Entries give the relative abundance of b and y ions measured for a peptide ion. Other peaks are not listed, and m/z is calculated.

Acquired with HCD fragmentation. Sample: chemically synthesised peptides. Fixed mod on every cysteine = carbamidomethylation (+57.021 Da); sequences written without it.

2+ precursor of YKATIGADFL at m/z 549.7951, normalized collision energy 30
{132.102, 63} (y1+);
{279.170, 55} (y2+);
{292.166, 20} (b2+);
{353.200, 2} (b7++);
{363.203, 5} (b3+);
{394.197, 4} (y3+);
{410.714, 23} (b8++);
{464.250, 10} (b4+);
{484.248, 3} (b9++);
{522.256, 4} (y5+);
{577.334, 22} (b5+);
{634.356, 7} (b6+);
{635.340, 7} (y6+);
{705.393, 15} (b7+);
{736.388, 1} (y7+);
{807.425, 3} (y8+);
{820.420, 100} (b8+);
{935.520, 4} (y9+);
{967.488, 26} (b9+)

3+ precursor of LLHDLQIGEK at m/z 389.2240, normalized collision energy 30
{147.113, 49} (y1+);
{223.634, 4} (y4++);
{227.175, 2} (b2+);
{240.134, 23} (b4++);
{276.155, 14} (y2+);
{296.676, 4} (b5++);
{333.177, 100} (y3+);
{360.706, 5} (b6++);
{364.234, 15} (b3+);
{446.261, 71} (y4+);
{470.248, 26} (y8++);
{479.261, 67} (b4+);
{526.790, 11} (y9++);
{574.320, 6} (y5+);
{592.345, 34} (b5+);
{687.404, 5} (y6+);
{720.404, 24} (b6+);
{802.430, 14} (y7+)

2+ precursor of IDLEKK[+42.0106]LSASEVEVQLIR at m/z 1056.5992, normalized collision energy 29
{175.119, 20} (y1+);
{229.118, 11} (b2+);
{288.203, 5} (y2+);
{342.202, 19} (b3+);
{401.287, 4} (y3+);
{471.245, 27} (b4+);
{529.346, 14} (y4+);
{599.340, 11} (b5+);
{628.414, 13} (y5+);
{757.457, 17} (y6+);
{769.445, 60} (b6+);
{821.480, 29} (y14++);
{856.525, 15} (y7+);
{882.529, 43} (b7+);
{886.002, 10} (y15++);
{942.544, 19} (y16++);
{969.562, 11} (b8+);
{985.568, 15} (y8+);
{1000.057, 3} (y17++);
{1040.599, 10} (b9+);
{1072.600, 41} (y9+);
{1143.637, 38} (y10+);
{1230.669, 100} (y11+);
{1343.753, 84} (y12+);
{1513.858, 51} (y13+)

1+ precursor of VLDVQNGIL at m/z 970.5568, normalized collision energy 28
{213.160, 16} (b2+);
{328.187, 100} (b3+);
{416.250, 4} (y4+);
{427.255, 37} (b4+);
{544.309, 33} (y5+);
{555.314, 40} (b5+);
{643.377, 5} (y6+);
{669.357, 25} (b6+);
{726.378, 86} (b7+);
{839.462, 53} (b8+)

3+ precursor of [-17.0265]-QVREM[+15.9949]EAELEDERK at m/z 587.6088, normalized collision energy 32
{147.113, 22} (y1+);
{211.108, 4} (b2+);
{216.632, 4} (y3++);
{274.145, 8} (y4++);
{303.214, 16} (y2+);
{322.147, 31} (b5++);
{338.667, 7} (y5++);
{367.209, 7} (b3+);
{386.668, 47} (b6++);
{395.209, 35} (y6++);
{422.187, 18} (b7++);
{432.257, 50} (y3+);
{459.730, 14} (y7++);
{495.249, 11} (y8++);
{496.251, 19} (b4+);
{547.283, 49} (y4+);
{643.287, 39} (b5+);
{676.326, 100} (y5+);
{772.329, 84} (b6+);
{789.410, 72} (y6+);
{843.367, 50} (b7+);
{918.453, 53} (y7+);
{972.409, 83} (b8+);
{989.490, 7} (y8+);
{1085.493, 7} (b9+)

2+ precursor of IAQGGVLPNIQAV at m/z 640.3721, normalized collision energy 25
{118.086, 16} (y1+);
{185.128, 7} (b2+);
{189.123, 54} (y2+);
{313.187, 21} (b3+);
{317.182, 21} (y3+);
{370.208, 4} (b4+);
{427.230, 5} (b5+);
{430.266, 4} (y4+);
{526.298, 68} (b6+);
{639.382, 76} (b7+);
{641.362, 100} (y6+);
{736.435, 3} (b8+);
{754.446, 35} (y7+);
{850.478, 51} (b9+);
{963.562, 36} (b10+);
{967.557, 5} (y10+);
{1091.621, 25} (b11+);
{1162.658, 7} (b12+)

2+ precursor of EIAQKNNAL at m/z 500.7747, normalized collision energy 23
{132.102, 26} (y1+);
{203.139, 16} (y2+);
{243.134, 35} (b2+);
{314.171, 10} (b3+);
{317.182, 2} (y3+);
{344.193, 5} (y6++);
{379.711, 31} (y7++);
{399.709, 4} (b7++);
{435.227, 14} (b8++);
{436.253, 4} (y8++);
{442.230, 6} (b4+);
{559.320, 33} (y5+);
{687.378, 20} (y6+);
{758.416, 100} (y7+);
{798.410, 6} (b7+);
{869.448, 8} (b8+)

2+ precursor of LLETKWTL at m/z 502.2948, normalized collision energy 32
{132.102, 52} (y1+);
{227.175, 88} (b2+);
{233.150, 21} (y2+);
{356.218, 11} (b3+);
{419.229, 20} (y3+);
{436.747, 5} (b7++);
{457.266, 7} (b4+);
{547.324, 47} (y4+);
{585.361, 5} (b5+);
{648.372, 57} (y5+);
{771.440, 8} (b6+);
{777.414, 100} (y6+);
{872.488, 16} (b7+);
{890.498, 33} (y7+)

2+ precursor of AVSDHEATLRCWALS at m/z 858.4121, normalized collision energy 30
{110.071, 9} (Imm-H);
{171.113, 12} (b2+);
{219.134, 6} (y2+);
{373.172, 3} (b4+);
{510.231, 18} (b5+);
{540.775, 5} (b10++);
{620.791, 14} (b11++);
{636.281, 2} (y5+);
{639.273, 26} (b6+);
{672.330, 22} (y11++);
{710.310, 12} (b7+);
{713.830, 31} (b12++);
{729.843, 5} (y12++);
{749.349, 100} (b13++);
{773.359, 17} (y13++);
{792.382, 15} (y6+);
{805.891, 52} (b14++);
{811.358, 6} (b8+);
{822.894, 5} (y14++);
{905.466, 11} (y7+);
{924.442, 5} (b9+);
{1006.514, 18} (y8+);
{1077.551, 43} (y9+);
{1080.543, 5} (b10+);
{1206.594, 38} (y10+);
{1240.574, 3} (b11+);
{1343.652, 9} (y11+);
{1426.653, 2} (b12+);
{1458.679, 2} (y12+);
{1497.690, 3} (b13+);
{1545.711, 8} (y13+)

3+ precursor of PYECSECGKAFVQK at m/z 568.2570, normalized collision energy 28
{147.113, 18} (y1+);
{261.123, 27} (b2+);
{275.171, 9} (y2+);
{360.724, 2} (y6++);
{374.240, 5} (y3+);
{389.235, 3} (y7++);
{390.166, 11} (b3+);
{469.250, 13} (y8++);
{521.308, 6} (y4+);
{533.771, 2} (y9++);
{550.197, 6} (b4+);
{577.287, 10} (y10++);
{591.731, 8} (b10++);
{592.345, 14} (y5+);
{637.229, 4} (b5+);
{657.302, 40} (y11++);
{665.266, 11} (b11++);
{714.800, 6} (b12++);
{720.440, 2} (y6+);
{721.824, 100} (y12++);
{766.271, 8} (b6+);
{777.462, 8} (y7+);
{778.829, 5} (b13++);
{803.355, 93} (y13++);
{926.302, 4} (b7+);
{937.492, 6} (y8+);
{983.323, 2} (b8+);
{1066.535, 2} (y9+);
{1111.418, 1} (b9+);
{1153.567, 4} (y10+);
{1313.598, 2} (y11+)

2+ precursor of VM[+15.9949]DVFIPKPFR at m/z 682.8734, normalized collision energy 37
{175.119, 43} (y1+);
{247.111, 10} (b2+);
{322.187, 3} (y2+);
{322.698, 3} (y5++);
{362.138, 58} (b3+);
{419.240, 16} (y3+);
{461.206, 17} (b4+);
{547.335, 3} (y4+);
{644.388, 100} (y5+);
{757.472, 32} (y6+);
{904.540, 58} (y7+);
{1003.609, 25} (y8+)

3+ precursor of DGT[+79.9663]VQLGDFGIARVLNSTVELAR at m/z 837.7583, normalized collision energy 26
{354.070, 9} (b3+);
{453.138, 4} (b4+);
{581.197, 7} (b5+);
{587.351, 3} (y5+);
{629.367, 4} (y11++);
{664.886, 8} (y12++);
{694.281, 4} (b6+);
{749.939, 13} (y14++);
{823.473, 20} (y15++);
{880.986, 13} (y16++);
{889.474, 8} (y8+);
{909.497, 90} (y17++);
{966.039, 88} (y18++);
{1030.068, 100} (y19++);
{1079.603, 14} (y20++)